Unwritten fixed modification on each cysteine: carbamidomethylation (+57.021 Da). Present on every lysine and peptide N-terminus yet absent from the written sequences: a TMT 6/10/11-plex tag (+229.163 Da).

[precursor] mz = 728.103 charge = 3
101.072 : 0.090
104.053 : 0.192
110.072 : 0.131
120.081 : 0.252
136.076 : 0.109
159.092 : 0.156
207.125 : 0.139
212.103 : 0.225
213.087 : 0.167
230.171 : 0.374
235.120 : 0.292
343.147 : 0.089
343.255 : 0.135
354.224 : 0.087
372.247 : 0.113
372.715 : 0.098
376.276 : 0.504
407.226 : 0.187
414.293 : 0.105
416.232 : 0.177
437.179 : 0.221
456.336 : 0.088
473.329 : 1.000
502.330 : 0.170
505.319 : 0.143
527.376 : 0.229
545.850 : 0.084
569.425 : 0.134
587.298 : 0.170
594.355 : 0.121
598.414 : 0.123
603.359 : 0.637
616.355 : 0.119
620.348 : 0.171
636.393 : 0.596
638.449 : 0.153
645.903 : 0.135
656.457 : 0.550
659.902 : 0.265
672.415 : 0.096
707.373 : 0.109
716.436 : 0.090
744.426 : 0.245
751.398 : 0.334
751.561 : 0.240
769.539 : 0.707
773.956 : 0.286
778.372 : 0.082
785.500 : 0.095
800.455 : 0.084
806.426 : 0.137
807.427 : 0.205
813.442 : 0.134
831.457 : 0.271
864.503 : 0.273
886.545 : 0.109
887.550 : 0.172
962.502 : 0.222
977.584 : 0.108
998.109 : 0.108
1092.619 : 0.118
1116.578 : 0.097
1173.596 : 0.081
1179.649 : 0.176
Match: LLLSIPHSDLLDYPK [secure, 99%]
Monoisotopic mass: 2181.2815 Da
Backbone bonds with an ion: 13 of 14
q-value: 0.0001
Taxon: Rattus norvegicus
Assigned peaks:
imm H 110.07
imm Y 136.08
int. PH-28 207.13
tag ion 230.17
int. PH 235.12
b(1) 343.26
y(1) 376.28
int. PHSD 437.18
b(2) 456.34
y(2) 473.33
b(7)^2+ 502.33
b(8)^2+ 545.85
b(3) 569.43
b(9)-18^2+ 594.36
b(9)^2+ 603.36
y(3) 636.39
b(4)-18 638.45
b(4) 656.46
b(10)^2+ 659.90
b(11)^2+ 716.44
b(5) 769.54
b(12)^2+ 773.96
y(5) 864.50
y(6) 977.58
y(7) 1092.62
y(8) 1179.65
Apparently also in the isolation window: VELTITPDFQWDEK/3 at m/z 727.06, with y(2) 505.32, y(3) 620.35, b(4) 672.42, b(5) 785.50, y(4) 806.43, b(6) 886.55

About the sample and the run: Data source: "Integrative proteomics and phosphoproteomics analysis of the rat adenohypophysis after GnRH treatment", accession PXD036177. The sample was sourced from Rattus norvegicus. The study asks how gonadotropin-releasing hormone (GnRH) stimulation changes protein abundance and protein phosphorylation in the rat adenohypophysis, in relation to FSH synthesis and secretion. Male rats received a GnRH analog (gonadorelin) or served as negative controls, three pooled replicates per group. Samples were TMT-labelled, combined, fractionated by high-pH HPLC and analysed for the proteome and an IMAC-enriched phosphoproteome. Sample details: material: adenohypophysis; multiplexed conditions: negative control and GnRH (gonadorelin) treated. The digestion used trypsin. The fragmentation method was HCD, and the measurements were made on Q Exactive HF.